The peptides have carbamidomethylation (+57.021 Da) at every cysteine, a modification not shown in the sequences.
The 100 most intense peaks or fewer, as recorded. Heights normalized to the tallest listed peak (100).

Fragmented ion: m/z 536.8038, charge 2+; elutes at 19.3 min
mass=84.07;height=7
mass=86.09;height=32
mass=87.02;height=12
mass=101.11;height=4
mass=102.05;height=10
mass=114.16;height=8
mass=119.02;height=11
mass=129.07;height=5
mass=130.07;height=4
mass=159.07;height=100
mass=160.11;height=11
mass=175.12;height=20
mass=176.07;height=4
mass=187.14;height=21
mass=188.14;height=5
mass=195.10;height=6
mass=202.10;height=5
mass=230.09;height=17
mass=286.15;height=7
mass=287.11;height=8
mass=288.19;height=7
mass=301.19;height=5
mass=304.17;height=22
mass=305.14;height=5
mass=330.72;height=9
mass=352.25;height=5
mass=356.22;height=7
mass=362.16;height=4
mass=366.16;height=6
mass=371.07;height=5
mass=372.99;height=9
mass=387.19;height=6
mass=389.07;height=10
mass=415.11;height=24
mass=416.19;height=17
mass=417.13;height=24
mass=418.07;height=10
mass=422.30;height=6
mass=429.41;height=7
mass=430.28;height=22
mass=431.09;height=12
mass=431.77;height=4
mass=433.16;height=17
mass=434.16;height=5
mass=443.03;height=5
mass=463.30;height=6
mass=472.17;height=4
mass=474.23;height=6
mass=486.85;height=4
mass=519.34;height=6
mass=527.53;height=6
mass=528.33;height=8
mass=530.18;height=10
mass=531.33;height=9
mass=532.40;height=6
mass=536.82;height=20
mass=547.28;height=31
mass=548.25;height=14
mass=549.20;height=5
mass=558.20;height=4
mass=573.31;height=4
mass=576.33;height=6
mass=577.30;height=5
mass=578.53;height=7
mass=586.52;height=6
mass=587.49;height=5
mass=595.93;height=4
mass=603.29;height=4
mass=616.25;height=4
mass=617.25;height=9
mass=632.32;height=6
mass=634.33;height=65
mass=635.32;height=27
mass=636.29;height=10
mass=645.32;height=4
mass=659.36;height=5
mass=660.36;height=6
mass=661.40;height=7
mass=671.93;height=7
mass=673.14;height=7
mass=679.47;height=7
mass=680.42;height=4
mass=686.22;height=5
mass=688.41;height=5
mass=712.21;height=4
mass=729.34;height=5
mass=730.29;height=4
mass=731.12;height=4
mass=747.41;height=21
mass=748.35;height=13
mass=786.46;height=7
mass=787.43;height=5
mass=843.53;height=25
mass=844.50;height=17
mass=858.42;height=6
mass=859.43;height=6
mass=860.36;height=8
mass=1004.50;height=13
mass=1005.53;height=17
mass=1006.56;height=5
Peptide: TQAELLLER
Certainty: very likely
Modifications: none
Molecular formula: C46H81N13O16
Monoisotopic mass: 1071.5924 Da
Backbone bonds with an ion: 6 of 8
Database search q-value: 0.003
Protein: Fanconi anemia group F protein (FANCF, Q9NPI8)
Residues: 165-173
Measured neutral mass: 1071.593 Da
Order not shown by the fragments: T1-Q2
Matched peaks: 175.12: y1, 304.17: y2, 417.13: y3, 843.53: y7, 230.09: b2, 301.19: b3, 430.28: b4, 286.15: y2-H2O, 287.11: y2-NH3, 202.10: a2, 86.09: imm(L/I), 844.50: y7 isotope

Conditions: Material from Homo sapiens was analysed. Proteolytic enzyme: trypsin. The mass spectrometer used was Orbitrap Eclipse, with HCD as the fragmentation method. Fragment tolerance: 0.5 m/z.